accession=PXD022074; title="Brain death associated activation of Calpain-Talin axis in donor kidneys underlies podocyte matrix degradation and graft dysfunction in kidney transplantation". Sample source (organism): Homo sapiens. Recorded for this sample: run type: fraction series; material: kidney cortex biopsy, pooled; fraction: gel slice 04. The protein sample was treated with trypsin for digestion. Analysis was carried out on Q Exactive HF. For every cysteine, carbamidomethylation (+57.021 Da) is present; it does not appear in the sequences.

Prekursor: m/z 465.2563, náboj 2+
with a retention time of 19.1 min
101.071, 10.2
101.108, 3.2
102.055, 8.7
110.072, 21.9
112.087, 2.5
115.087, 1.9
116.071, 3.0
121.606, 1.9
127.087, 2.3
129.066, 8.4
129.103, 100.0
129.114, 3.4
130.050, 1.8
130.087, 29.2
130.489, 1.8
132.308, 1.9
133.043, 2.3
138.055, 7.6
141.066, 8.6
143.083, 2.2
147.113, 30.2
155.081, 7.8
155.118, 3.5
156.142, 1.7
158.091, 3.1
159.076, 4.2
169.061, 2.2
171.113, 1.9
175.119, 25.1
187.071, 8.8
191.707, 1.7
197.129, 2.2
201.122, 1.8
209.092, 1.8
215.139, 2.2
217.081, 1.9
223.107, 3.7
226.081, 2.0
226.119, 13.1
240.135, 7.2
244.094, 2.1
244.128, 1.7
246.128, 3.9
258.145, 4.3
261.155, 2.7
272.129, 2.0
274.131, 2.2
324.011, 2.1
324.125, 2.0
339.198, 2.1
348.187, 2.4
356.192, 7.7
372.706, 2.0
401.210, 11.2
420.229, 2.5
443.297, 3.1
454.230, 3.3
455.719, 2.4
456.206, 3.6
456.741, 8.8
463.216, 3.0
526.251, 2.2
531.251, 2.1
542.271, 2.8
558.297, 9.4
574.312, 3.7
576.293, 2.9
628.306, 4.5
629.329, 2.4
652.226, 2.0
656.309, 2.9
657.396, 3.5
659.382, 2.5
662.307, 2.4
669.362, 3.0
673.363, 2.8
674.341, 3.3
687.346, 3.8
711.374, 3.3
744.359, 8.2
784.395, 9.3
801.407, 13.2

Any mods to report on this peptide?
No modification to report.

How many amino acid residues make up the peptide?
The peptide has 8 residues.

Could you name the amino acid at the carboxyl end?
Lysine, K.

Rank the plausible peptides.
1. KPQIDSNK [firm]

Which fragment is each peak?
129.103 (y1-H2O), 147.113 (y1), 130.087 (y1-NH3), 801.407 (y7), 401.210 (y7^2), 101.071 (Imm-Q), 558.297 (y5-H2O), 784.395 (y7-NH3), 456.741 (precursor-NH3^2), 223.107 (y4-H2O^2), 454.230 (PQID internal), 101.108 (a1), 463.216 (y4), 669.362 (b6), 576.293 (y5), 261.155 (y2), 348.187 (y3), 244.128 (y2-NH3)

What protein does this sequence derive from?
Inositol 1,4,5-trisphosphate-gated calcium channel ITPR2 (ITPR2, Q14571), residues 1168 to 1175.

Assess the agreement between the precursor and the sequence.
theoretical_mz=465.2562; error=+0.3 ppm.

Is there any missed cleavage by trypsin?
No site was missed.